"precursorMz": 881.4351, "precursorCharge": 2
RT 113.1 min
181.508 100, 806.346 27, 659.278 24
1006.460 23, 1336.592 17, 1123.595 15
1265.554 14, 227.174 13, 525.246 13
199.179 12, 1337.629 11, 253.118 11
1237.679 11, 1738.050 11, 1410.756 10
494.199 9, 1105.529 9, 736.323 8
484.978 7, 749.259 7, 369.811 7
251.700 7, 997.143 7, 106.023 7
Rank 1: LIAQAC[Carbamidomethyl]VSIFPDSGHF (90%)
PTMs: carbamidomethylation on C6; Molecular formula: C80H120N20O23S; Calculated mass: 1760.8556 Da; Mass error: +0.0 ppm; Cleavages seen: 7 of 15; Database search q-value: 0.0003; Protein: T-complex protein 1 subunit theta (CCT8, P50990); Organism: Homo sapiens; Measured neutral mass: 1760.856 Da; Termini: one end was not made by the enzyme
Ion assignments:
- a2, 199.179
- b2, 227.174
- int(PDSGH), 494.199
- y6, 659.278
- y7, 806.346
- y9, 1006.460
- y10, 1105.529
- y11, 1265.554
- y12, 1336.592

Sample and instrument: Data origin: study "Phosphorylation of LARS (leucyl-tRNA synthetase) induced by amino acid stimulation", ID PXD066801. Material from Homo sapiens was analysed. Sample conditions: strain: HEK293T; material: cells; genotype: overexpression of FLAG-tagged LARS; extract: anti-FLAG affinity purification, in-gel digest of LARS band. enzyme=trypsin. Acquisition instrument: Orbitrap Eclipse.